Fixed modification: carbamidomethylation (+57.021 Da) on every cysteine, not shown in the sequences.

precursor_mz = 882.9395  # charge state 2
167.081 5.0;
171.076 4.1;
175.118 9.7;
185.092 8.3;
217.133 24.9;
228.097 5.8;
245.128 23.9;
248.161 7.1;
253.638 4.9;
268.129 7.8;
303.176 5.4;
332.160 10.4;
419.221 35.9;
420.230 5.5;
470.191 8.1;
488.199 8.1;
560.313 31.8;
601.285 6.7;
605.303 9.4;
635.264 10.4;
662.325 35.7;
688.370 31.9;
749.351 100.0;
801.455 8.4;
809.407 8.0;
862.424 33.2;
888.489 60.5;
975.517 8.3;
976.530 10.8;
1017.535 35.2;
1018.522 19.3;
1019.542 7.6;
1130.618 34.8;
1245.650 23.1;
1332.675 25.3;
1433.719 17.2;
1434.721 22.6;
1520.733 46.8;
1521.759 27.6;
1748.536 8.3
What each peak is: no ion series assigned
Likeliest peptide: none found
Observed mass: 1763.864 Da

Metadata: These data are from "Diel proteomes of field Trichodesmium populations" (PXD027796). Hand-picked colonies rinsed in filtered seawater, collected on 0.2 µm filters and flash frozen; SDS protein extraction, tube-gel trypsin digestion; 4 h C18 nanoLC gradient on a Q Exactive HF, MS1 m/z 380-1280, data-dependent acquisition. Sample conditions: organism: Trichodesmium; material: colonies of mixed morphology; setting: open ocean surface, subtropical Atlantic; extract: SDS protein extract, tryptic digest. Proteolysis: trypsin. Recorded on Q Exactive HF.